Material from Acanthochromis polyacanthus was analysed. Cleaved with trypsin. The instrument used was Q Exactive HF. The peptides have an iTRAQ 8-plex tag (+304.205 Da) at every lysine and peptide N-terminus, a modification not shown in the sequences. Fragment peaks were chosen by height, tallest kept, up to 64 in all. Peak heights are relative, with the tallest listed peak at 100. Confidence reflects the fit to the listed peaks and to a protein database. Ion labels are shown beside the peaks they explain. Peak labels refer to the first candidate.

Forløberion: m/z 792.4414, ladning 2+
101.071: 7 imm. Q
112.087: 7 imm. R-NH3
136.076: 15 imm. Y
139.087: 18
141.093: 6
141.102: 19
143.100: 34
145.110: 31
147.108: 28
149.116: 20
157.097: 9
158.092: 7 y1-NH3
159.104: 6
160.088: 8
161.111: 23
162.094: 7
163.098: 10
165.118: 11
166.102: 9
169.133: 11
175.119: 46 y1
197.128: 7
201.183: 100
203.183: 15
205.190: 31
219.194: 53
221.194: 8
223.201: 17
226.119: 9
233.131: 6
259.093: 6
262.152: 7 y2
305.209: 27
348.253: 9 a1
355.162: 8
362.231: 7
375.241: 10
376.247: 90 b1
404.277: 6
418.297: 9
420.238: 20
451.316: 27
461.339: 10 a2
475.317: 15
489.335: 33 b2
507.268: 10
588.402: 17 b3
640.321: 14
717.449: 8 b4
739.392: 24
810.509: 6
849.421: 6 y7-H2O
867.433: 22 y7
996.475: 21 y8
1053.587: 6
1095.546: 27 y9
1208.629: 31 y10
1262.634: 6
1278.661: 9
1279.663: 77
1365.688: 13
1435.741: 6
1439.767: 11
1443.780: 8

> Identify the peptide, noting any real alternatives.
ALVESYQNLSR (prob. 0.99)

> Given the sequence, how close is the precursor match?
With a calculated m/z of 792.4384, the error comes to +3.8 ppm.

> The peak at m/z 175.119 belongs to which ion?
Assignment for m/z 175.119: y1, i.e. the last residue (R), charge 1+.

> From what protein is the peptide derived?
Abl-interactor 1b (A0A3Q1FKL8), residues 18 to 28 (shared; other genes: 2).